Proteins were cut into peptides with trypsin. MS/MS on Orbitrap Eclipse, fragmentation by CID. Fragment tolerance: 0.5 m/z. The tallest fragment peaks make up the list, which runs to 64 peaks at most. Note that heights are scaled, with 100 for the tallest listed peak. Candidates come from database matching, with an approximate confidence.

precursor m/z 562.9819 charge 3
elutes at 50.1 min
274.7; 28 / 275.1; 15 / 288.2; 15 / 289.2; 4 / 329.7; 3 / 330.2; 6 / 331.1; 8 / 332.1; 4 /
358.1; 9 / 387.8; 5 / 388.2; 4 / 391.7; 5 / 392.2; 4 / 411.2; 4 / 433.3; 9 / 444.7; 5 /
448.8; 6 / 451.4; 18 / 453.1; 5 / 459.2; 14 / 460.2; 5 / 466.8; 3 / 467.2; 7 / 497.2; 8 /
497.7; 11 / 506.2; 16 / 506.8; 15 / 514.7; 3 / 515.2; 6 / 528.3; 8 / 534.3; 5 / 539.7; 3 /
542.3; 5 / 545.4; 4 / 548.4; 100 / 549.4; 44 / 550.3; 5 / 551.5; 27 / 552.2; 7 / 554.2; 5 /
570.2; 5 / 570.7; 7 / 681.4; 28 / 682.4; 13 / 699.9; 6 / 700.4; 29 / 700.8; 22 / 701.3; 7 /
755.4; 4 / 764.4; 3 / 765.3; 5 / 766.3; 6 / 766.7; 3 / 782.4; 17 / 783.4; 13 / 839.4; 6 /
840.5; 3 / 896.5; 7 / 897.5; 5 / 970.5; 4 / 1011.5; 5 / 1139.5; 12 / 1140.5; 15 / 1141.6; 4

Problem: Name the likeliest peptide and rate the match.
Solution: (tmtpro)-QTFTGGDQPK(tmtpro), 99%

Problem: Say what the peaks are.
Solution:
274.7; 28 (y2 2+) / 275.1; 15 (unassigned) / 288.2; 15 (unassigned) / 289.2; 4 (unassigned) / 329.7; 3 (unassigned) / 330.2; 6 (unassigned) / 331.1; 8 (unassigned) / 332.1; 4 (unassigned) /
358.1; 9 (unassigned) / 387.8; 5 (unassigned) / 388.2; 4 (unassigned) / 391.7; 5 (unassigned) / 392.2; 4 (unassigned) / 411.2; 4 (unassigned) / 433.3; 9 (b1) / 444.7; 5 (unassigned) /
448.8; 6 (b6 2+) / 451.4; 18 (y1) / 453.1; 5 (unassigned) / 459.2; 14 (unassigned) / 460.2; 5 (unassigned) / 466.8; 3 (unassigned) / 467.2; 7 (unassigned) / 497.2; 8 (b7-H2O 2+) /
497.7; 11 (unassigned) / 506.2; 16 (b7 2+ or a2) / 506.8; 15 (unassigned) / 514.7; 3 (unassigned) / 515.2; 6 (unassigned) / 528.3; 8 (unassigned) / 534.3; 5 (b2) / 539.7; 3 (unassigned) /
542.3; 5 (unassigned) / 545.4; 4 (unassigned) / 548.4; 100 (y2) / 549.4; 44 (y2 M+1) / 550.3; 5 (unassigned) / 551.5; 27 (unassigned) / 552.2; 7 (unassigned) / 554.2; 5 (unassigned) /
570.2; 5 (unassigned) / 570.7; 7 (unassigned) / 681.4; 28 (b3) / 682.4; 13 (b3 M+1) / 699.9; 6 (unassigned) / 700.4; 29 (unassigned) / 700.8; 22 (unassigned) / 701.3; 7 (unassigned) /
755.4; 4 (unassigned) / 764.4; 3 (b4-H2O) / 765.3; 5 (unassigned) / 766.3; 6 (unassigned) / 766.7; 3 (unassigned) / 782.4; 17 (b4) / 783.4; 13 (unassigned) / 839.4; 6 (b5) /
840.5; 3 (b5 M+1) / 896.5; 7 (b6) / 897.5; 5 (unassigned) / 970.5; 4 (unassigned) / 1011.5; 5 (b7) / 1139.5; 12 (b8) / 1140.5; 15 (unassigned) / 1141.6; 4 (unassigned)

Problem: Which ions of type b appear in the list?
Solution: b1, b2, b3, b4, b5, b6, b7 and b8.

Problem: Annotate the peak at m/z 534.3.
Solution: mz=534.3; ion=b2; description=the first 2 residues (QT), charge 1+

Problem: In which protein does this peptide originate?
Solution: Alpha-glucosides-binding periplasmic protein AglE (KY5_3136, A0A291Q9P4), residues 295 to 304 (other genes whose proteins hold it: 1).

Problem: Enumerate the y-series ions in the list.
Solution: y1 and y2.